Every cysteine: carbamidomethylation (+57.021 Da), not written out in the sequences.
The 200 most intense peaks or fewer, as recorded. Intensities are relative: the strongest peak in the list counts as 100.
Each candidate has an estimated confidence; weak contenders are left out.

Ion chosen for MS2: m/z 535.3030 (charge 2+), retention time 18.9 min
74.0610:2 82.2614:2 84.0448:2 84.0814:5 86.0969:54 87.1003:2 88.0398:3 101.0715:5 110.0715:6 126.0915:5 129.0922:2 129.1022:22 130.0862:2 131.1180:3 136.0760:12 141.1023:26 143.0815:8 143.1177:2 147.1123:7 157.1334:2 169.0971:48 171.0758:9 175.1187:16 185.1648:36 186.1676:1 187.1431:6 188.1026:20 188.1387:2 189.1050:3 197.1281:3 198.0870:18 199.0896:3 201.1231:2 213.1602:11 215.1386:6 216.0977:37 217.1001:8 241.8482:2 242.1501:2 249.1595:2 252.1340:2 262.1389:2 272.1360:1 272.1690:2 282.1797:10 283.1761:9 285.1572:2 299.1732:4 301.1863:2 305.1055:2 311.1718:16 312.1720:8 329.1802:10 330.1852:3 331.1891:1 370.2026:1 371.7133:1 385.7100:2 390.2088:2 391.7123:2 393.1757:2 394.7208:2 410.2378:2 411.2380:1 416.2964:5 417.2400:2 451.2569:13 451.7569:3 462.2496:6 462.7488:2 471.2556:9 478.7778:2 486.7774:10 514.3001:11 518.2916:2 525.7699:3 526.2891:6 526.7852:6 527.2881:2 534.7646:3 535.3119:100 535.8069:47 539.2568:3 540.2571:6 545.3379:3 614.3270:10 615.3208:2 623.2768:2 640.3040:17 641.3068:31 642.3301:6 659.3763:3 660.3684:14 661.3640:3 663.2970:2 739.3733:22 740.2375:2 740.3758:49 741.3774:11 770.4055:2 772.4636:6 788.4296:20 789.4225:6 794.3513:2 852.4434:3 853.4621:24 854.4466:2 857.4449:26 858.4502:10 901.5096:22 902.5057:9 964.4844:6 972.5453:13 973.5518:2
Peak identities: immonium E-H2O at 84.0448, immonium K-NH3 at 84.0814, immonium L/I at 86.0969, immonium L/I iso1 at 87.1003, immonium D at 88.0398, immonium Q at 101.0715, y1-H2O at 129.1022, y1-NH3 at 130.0862, a2 at 141.1023, y1 at 147.1123, b2 at 169.0971, b3 at 282.1797, y6-H2O^2 at 385.7100, y6^2 at 394.7208, b4 at 410.2378, y3 at 416.2964, y7^2 at 451.2569, y7^2 iso1 at 451.7569, b8^2 at 462.2496, b8^2 iso1 at 462.7488, y8^2 at 486.7774, p-H2O^2 at 526.2891, p-NH3^2 at 526.7852, p-NH3^2 iso1 at 527.2881, y4 at 545.3379, y5 at 660.3684, y6-H2O at 770.4055, y6 at 788.4296, y7 at 901.5096, y7 iso1 at 902.5057, y8 at 972.5453, y8 iso1 at 973.5518
Possible identities:
- PALQDELRK - near certain, 99%
Mods: none; Chemical formula: C46H80N14O15; Mass error: -1.2 ppm; Intensity explained: 31%; Cleavages seen: 7 of 8; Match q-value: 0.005; From protein: Fructose-bisphosphate aldolase (PSYICH_LOCUS3347, A0A9P0G9X2); Observed mass: 1068.591 Da; Cleavage: one end was not made by the enzyme

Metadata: The sample was taken from Psylliodes chrysocephalus. Conditions of this sample: material: whole body, adult females (pool of 4). Proteolytic enzyme: trypsin. Instrument: Q Exactive, HCD.